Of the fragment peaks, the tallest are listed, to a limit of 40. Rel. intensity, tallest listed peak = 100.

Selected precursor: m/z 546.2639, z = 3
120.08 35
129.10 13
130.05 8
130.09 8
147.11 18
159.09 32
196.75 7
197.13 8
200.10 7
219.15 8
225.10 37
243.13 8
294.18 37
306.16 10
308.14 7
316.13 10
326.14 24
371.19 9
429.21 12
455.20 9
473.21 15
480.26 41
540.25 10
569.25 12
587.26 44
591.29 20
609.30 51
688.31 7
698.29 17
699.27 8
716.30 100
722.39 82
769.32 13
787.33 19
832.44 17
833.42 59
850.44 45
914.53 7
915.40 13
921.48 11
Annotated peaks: 147.11 y1 +K, 294.18 y2 +F, 480.26 y3 +W, 609.30 y4 +E, 722.39 y5 +I, 850.44 y6 +Q, 921.48 y7 +A, 225.10 b2 +SH, 326.14 b3 +T, 473.21 b4 +F, 587.26 b5 +N, 716.30 b6 +E, 787.33 b7 +A, 915.40 b8 +Q, 129.10 y1-H2O, 130.09 y1-NH3, 591.29 y4-H2O, 832.44 y6-H2O, 833.42 y6-NH3, 308.14 b3-H2O, 455.20 b4-H2O, 569.25 b5-H2O, 698.29 b6-H2O, 699.27 b6-NH3, 769.32 b7-H2O, 688.31 a6, 200.10 AQ internal, 243.13 IE internal, 316.13 EW internal, 371.19 QIE internal, 429.21 IEW internal, 120.08 immonium F, 159.09 immonium W
Peptide: SHTFNEAQIEWFK
Assignment confidence: very high
Competing matches: none close
Formula: C76H105N19O22
Organism: Sordaria macrospora
Observed mass: 1635.770 Da
Cleavage: one end was not made by the enzyme
Residues the ladder does not order: S1-H2

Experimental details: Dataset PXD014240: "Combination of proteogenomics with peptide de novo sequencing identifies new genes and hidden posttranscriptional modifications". The sample was taken from Sordaria macrospora. Conditions of this sample: strain: R19027 (wild type); genotype: wild type; genome: PRJNA391581; material: mycelium; time: 7 days; medium: BMM liquid medium; method: trypsin digestion, pH 8. Digestion: trypsin.